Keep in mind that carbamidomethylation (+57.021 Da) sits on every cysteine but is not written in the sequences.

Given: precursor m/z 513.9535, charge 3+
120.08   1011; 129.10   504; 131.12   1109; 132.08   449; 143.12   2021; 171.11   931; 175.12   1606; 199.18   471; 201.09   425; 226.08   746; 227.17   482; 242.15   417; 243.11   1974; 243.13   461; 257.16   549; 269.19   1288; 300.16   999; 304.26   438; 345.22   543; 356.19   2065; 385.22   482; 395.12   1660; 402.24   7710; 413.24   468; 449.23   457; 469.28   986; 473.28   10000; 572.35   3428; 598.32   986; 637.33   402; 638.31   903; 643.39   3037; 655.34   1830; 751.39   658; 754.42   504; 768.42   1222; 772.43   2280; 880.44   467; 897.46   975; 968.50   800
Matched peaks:
175.12	y1 +R
345.22	y3 +AV
402.24	y4 +G
473.28	y5 +A
572.35	y6 +V
643.39	y7 +A
772.43	y8 +E
243.11	b2 +NQ
356.19	b3 +L
469.28	b4 +L
598.32	b5 +E
655.34	b6 +G
768.42	b7 +I
897.46	b8 +E
968.50	b9 +A
257.16	y2-NH3
385.22	y4-NH3
754.42	y8-H2O
226.08	b2-NH3
637.33	b6-H2O
638.31	b6-NH3
751.39	b7-NH3
880.44	b8-NH3
143.12	int. GI-CO
171.11	int. GI
199.18	int. LL-CO
201.09	int. EA
227.17	int. LL
242.15	int. QL
243.13	int. LE
300.16	int. LEG
413.24	int. LLEG
Potential peptides:
* NQLLEGIEAVAGAVR - 99%
Mods: none; Chemical formula: C66H114N20O22; Calculated monoisotopic mass: 1538.8417 Da; Error: -1.9 ppm; Source protein: Putative chaperonin cpn60 (TGGT1_240600, S7W6R0); Position in protein: 107-121; Species: Toxoplasma gondii; Precursor neutral mass: 1538.839 Da

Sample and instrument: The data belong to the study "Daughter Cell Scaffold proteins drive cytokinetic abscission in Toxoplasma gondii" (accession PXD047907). Sample: Toxoplasma gondii GT1. The sample: material: tachyzoites. The proteins had been digested by trypsin. For these measurements the instrument was Q Exactive.